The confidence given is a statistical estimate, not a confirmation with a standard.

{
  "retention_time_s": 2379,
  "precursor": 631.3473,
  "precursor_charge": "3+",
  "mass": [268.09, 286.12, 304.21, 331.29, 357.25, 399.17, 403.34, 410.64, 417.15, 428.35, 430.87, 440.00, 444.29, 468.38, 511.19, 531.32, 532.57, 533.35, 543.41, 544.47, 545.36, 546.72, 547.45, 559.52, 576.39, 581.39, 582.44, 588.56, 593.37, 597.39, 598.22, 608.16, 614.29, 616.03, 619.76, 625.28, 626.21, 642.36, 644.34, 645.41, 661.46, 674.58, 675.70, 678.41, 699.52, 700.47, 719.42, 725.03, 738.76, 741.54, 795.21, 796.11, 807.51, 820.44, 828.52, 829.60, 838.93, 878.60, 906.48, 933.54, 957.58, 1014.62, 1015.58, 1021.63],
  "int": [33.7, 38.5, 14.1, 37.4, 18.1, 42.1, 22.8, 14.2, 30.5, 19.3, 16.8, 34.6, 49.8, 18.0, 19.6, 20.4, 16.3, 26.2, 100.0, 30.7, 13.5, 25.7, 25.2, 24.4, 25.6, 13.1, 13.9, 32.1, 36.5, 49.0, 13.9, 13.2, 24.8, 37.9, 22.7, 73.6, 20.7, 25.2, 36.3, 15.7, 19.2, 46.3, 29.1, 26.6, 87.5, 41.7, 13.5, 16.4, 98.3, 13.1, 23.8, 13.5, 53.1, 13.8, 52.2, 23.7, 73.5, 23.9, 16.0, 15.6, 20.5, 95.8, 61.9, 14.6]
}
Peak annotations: 331.29 [y3+]; 444.29 [y4+]; 543.41 [y5+]; 642.36 [y6+]; 699.52 [y7+]; 828.52 [y8+]; 957.58 [y9+]; 1014.62 [y10+]; 576.39 [y11++]; 674.58 [y13++]; 738.76 [y14++]; 795.21 [y15++]; 838.93 [y16++]; 593.37 [y17+++]; 304.21 [b3+]; 644.34 [b6+]; 741.54 [b7+]; 878.60 [b8+]; 440.00 [b8++]; 468.38 [b9++]; 597.39 [b11++]; 725.03 [b14++]; 286.12 [b3-H2O+]; 417.15 [b4+ or y12+++]; 544.47 [y5+ 13C]; 645.41 [b6+ 13C]; 700.47 [y7+ 13C]; 829.60 [y8+ 13C]; 1015.58 [y10+ 13C]
Putative peptide: DTSLKVPHGEEGVVIGVR (prob. 0.99)
Modifications: none
Elemental formula: C82H138N24O27
Monoisotopic mass: 1891.0163 Da
Error: +2.0 ppm
Share of listed intensity explained: 60%
Bonds covered: 15 of 17
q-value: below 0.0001
Measured neutral mass: 1891.020 Da

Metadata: The sample comes from Cutibacterium granulosum DSM 20700. The peptides come from proteins digested with trypsin. Instrument used: Orbitrap Fusion Lumos. Fragmentation used: CID. The fragment scans are low resolution (about ±0.5 m/z).